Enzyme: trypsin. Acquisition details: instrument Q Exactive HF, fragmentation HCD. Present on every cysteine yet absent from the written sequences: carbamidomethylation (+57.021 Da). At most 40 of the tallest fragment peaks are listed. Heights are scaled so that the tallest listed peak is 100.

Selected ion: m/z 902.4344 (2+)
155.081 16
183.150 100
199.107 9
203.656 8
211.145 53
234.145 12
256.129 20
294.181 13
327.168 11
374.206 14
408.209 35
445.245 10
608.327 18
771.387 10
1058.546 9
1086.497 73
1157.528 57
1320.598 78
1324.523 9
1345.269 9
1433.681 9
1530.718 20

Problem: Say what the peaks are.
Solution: b2-H2O = 155.08, int PI-CO = 183.15, int TP = 199.11, int PI = 211.15, y2 = 234.15, b3-H2O = 256.13, int PIY = 374.21, y4 = 408.21, int PIYA = 445.25, y6 = 608.33, y7 = 771.39, y10 = 1086.50, y11 = 1157.53, y12 = 1320.60, y13 = 1433.68

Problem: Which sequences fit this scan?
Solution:
- ATTPIYAGEEYSISSSK (99%)

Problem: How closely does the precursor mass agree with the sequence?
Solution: The m/z should be 902.4360 in theory, so the error is -1.8 ppm.